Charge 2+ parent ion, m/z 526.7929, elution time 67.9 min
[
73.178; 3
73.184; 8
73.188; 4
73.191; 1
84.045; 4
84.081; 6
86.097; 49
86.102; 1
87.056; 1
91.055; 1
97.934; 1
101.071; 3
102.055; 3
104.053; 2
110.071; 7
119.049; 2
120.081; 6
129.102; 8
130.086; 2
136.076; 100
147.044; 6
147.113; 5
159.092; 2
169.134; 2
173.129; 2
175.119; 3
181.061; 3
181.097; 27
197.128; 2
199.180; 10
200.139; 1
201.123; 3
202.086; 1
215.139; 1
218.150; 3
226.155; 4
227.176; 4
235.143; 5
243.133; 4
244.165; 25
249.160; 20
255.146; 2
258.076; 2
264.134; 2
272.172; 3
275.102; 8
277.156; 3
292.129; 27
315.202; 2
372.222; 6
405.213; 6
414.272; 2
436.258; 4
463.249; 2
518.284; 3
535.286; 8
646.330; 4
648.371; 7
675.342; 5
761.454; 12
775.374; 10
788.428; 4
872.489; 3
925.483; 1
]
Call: YQILYGAPK
Estimated probability: 99%
Other contenders: none close
Molecular formula: C51H77N11O13
Share of listed intensity explained: 68%
Cleavages seen: 7 of 8
Observed mass: 1051.571 Da
Ions assigned: {"147.113": "y1 +K", "244.165": "y2 +P", "315.202": "y3 +A", "372.222": "y4 +G", "535.286": "y5 +Y", "648.371": "y6 +L", "761.454": "y7 +I", "292.129": "b2 +YQ", "405.213": "b3 +I", "129.102": "y1-H2O", "130.086": "y1-NH3", "226.155": "y2-H2O", "872.489": "y8-NH3", "275.102": "b2-NH3", "264.134": "a2", "199.180": "int(IL-CO)", "227.176": "int(IL)", "249.160": "int(LY-CO)", "277.156": "int(LY)", "84.045": "imm(Q-NH3)", "84.081": "imm(K-NH3)", "86.097": "imm(L/I)", "101.071": "imm(Q)", "136.076": "imm(Y)"}

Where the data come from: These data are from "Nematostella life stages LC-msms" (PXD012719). The analysed material came from Nematostella vectensis. The enzyme used for digestion was trypsin. Fragmentation by HCD; spectra measured on Q Exactive.